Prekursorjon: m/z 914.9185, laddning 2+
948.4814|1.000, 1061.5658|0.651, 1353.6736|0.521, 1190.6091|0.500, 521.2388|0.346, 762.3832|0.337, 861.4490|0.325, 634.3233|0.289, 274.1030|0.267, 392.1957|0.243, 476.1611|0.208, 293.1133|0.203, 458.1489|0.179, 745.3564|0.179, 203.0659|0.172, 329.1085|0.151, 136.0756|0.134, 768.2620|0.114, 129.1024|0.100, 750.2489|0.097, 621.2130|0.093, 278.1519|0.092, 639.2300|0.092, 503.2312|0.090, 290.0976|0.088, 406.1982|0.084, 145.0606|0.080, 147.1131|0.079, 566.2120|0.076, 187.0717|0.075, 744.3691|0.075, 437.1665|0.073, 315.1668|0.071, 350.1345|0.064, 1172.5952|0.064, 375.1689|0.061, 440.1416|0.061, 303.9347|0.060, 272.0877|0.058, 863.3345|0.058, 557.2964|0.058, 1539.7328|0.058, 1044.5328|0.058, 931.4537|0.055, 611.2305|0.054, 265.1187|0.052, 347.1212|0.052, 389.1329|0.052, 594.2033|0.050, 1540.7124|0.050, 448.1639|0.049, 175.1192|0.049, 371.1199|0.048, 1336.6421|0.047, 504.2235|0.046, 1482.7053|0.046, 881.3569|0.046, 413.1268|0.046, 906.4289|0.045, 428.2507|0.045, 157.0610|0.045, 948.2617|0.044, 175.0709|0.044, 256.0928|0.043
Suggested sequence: SDSGEYELSVQIENMK
Chance of being right: 0.99
Close rivals: n/a
Mods: none; Monoisotopic mass: 1827.8197 Da; Explained intensity: 92%; Cleavages seen: 14 of 15; Precursor neutral mass: 1827.822 Da; Order taken from the database: S1-D2
Peak labels: 147.11 (y1 +K); 278.15 (y2 +M); 392.20 (y3 +N); 521.24 (y4 +E); 634.32 (y5 +I); 762.38 (y6 +Q); 861.45 (y7 +V); 948.48 (y8 +S); 1061.57 (y9 +L); 1190.61 (y10 +E); 1353.67 (y11 +Y); 1482.71 (y12 +E); 1539.73 (y13 +G); 203.07 (b2 +SD); 290.10 (b3 +S); 347.12 (b4 +G); 476.16 (b5 +E); 639.23 (b6 +Y); 768.26 (b7 +E); 881.36 (b8 +L); 129.10 (y1-H2O); 375.17 (y3-NH3); 503.23 (y4-H2O); 744.37 (y6-H2O); 745.36 (y6-NH3); 931.45 (y8-NH3); 1044.53 (y9-NH3); 1172.60 (y10-H2O); 1336.64 (y11-NH3); 272.09 (b3-H2O); 329.11 (b4-H2O); 458.15 (b5-H2O); 621.21 (b6-H2O); 750.25 (b7-H2O); 863.33 (b8-H2O); 175.07 (a2); 448.16 (a5); 611.23 (a6); 145.06 (internal-SG); 187.07 (internal-GE); 256.09 (internal-SGE-H2O); 265.12 (internal-EY-CO); 274.10 (internal-SGE); 293.11 (internal-EY); 315.17 (internal-SVQ); 350.13 (internal-GEY); 389.13 (internal-DSGE); 406.20 (internal-YEL); 428.25 (internal-LSVQ); 437.17 (internal-SGEY); 136.08 (Imm-Y)

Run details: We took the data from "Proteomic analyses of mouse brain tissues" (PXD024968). Sample origin: Mus musculus. Proteins were cut into peptides with trypsin. Fragment spectra were generated by HCD and measured on Q Exactive HF.